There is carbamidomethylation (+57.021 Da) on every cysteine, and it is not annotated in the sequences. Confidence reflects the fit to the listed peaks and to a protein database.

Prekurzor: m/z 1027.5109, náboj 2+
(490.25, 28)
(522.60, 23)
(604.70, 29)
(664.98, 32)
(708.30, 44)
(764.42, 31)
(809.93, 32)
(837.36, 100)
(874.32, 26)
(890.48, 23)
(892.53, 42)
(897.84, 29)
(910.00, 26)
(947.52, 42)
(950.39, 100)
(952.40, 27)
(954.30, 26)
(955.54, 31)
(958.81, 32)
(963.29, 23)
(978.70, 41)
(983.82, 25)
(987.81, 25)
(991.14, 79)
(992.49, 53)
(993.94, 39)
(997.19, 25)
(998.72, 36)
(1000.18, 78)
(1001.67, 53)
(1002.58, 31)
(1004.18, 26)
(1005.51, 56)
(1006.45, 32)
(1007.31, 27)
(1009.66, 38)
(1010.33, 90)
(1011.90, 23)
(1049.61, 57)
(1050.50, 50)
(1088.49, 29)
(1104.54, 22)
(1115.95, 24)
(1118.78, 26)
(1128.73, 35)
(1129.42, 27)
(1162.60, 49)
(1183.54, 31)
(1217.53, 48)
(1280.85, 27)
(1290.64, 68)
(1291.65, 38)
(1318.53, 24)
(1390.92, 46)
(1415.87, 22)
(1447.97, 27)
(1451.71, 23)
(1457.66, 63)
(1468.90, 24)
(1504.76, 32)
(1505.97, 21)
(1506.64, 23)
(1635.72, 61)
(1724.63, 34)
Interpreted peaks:
mz,ion
490.25,y(5)
708.30,y(7) +SM
837.36,y(8) +E
950.39,y(9) +I
1049.61,y(10) +V
1162.60,y(11) +L
1290.64,y(12) +Q
1504.76,y(14) +DV
764.42,b(7)
892.53,b(8) +Q
1005.51,b(9) +L
1104.54,b(10) +V
1217.53,b(11) +I
1635.72,b(15)
874.32,b(8)-H2O
1006.45,b(9) iso1
1291.65,y(12) iso1
Best candidate: GYSLEDVQLVIESMASQGK
Certainty: 99%
Molecular formula: C88H144N22O32S; Bonds covered: 9 of 18; Neutral mass: 2053.007 Da; Peptide ends: one end was not made by the enzyme

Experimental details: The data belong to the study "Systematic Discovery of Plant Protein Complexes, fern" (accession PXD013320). Species: Ceratopteris richardii. Protease: trypsin. MS/MS acquired on Orbitrap Fusion. Fragment m/z values are accurate only to about 0.5.